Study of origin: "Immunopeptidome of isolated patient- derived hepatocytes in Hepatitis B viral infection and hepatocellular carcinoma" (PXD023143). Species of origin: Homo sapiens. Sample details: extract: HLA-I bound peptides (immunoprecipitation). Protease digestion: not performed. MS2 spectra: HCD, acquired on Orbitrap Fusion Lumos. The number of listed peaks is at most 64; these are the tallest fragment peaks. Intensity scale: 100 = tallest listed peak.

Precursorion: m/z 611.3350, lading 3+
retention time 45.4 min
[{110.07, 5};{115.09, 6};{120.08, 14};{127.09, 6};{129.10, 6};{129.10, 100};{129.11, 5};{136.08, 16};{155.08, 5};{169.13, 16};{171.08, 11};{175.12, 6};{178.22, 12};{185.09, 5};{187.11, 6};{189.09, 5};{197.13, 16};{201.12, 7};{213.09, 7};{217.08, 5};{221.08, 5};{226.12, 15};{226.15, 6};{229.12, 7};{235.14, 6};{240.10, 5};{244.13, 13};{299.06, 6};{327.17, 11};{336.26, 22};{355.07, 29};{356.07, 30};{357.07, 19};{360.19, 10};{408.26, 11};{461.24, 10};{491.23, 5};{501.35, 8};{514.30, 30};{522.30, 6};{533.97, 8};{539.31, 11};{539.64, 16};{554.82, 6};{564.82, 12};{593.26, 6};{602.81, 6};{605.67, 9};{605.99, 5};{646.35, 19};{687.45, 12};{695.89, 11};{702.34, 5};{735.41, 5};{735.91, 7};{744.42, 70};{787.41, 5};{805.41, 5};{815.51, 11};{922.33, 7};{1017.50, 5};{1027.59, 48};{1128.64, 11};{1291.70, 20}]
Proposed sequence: TDKPVYTPDQSVKVRV, 99%
Monoisotopic mass: 1830.9840 Da | Precursor error: -0.4 ppm | Backbone bonds with an ion: 9 of 15 | Species: Homo sapiens | Measured neutral mass: 1830.983 Da
Annotation: y4 = 501.35, y6 = 687.45, y7 = 815.51, y7++ = 408.26, y9 = 1027.59, y9++ = 514.30, y10 = 1128.64, y10++ = 564.82, y11 = 1291.70, y11++ = 646.35, y12++ = 695.89, y13++ = 744.42, y14+++ = 539.31, b2 = 217.08, b7 = 805.41, b9 = 1017.50, y13-H2O++ = 735.41, y13-NH3++ = 735.91, b3-H2O = 327.17, a2 = 189.09, precursor-NH3+++ = 605.67, int. PV-CO = 169.13, int. PD-CO = 185.09, int. SV = 187.11, int. PV = 197.13, int. PD = 213.09, int. KP = 226.15, int. DK = 244.13, int. PVY = 360.19, int. PVYT = 461.24, immonium Y = 136.08, y14+++ iso1 = 539.64